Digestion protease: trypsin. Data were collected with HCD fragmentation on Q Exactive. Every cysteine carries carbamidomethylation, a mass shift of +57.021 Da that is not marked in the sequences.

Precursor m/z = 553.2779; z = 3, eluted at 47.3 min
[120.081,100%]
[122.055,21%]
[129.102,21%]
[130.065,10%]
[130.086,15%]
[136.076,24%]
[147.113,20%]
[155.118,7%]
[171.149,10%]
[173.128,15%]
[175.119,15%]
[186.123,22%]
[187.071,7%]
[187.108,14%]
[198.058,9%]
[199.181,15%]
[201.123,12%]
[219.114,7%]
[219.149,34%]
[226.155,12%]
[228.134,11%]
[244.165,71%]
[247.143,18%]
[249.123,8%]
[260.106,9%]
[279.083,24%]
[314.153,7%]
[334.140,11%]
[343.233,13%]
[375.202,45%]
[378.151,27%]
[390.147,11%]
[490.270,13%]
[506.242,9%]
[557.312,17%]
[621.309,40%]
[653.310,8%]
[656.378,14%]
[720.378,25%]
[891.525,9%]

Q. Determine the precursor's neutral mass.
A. 1656.812 Da, calculated as (m/z − 1.00728) × 3.

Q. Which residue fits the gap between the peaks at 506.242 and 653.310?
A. The match is phenylalanine (F): gap 147.068, residue mass 147.068.

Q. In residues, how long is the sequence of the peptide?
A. The peptide is 14 residues long.

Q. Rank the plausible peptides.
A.
#1 FVQMFADVVMM[Oxidation]VPK	0.95

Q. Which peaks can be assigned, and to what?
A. 120.081 = immonium F | 129.102 = y1-H2O+ | 130.086 = y1-NH3+ | 147.113 = y1+ | 187.071 = int AD | 219.114 = int FA | 219.149 = a2+ | 226.155 = y2-H2O+ | 228.134 = int VQ | 244.165 = y2+ | 247.143 = b2+ | 260.106 = int QM | 279.083 = int MM[Oxidation] | 334.140 = int FAD | 343.233 = y3+ | 375.202 = b3+ | 378.151 = int VMM[Oxidation] | 490.270 = y4+ | 506.242 = b4+ | 557.312 = y5-CH4SO+ | 621.309 = y5+ | 653.310 = b5+ | 656.378 = y6-CH4SO+ | 720.378 = y6+

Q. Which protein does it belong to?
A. Pyruvate, phosphate dikinase (GKD85_04120, A0A3R6D8P8, Faecalibacterium prausnitzii), residues 144 to 157 (other genes whose proteins hold it: 21).

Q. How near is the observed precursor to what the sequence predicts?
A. That is an error of +2.5 ppm, since the calculated m/z is 553.2765.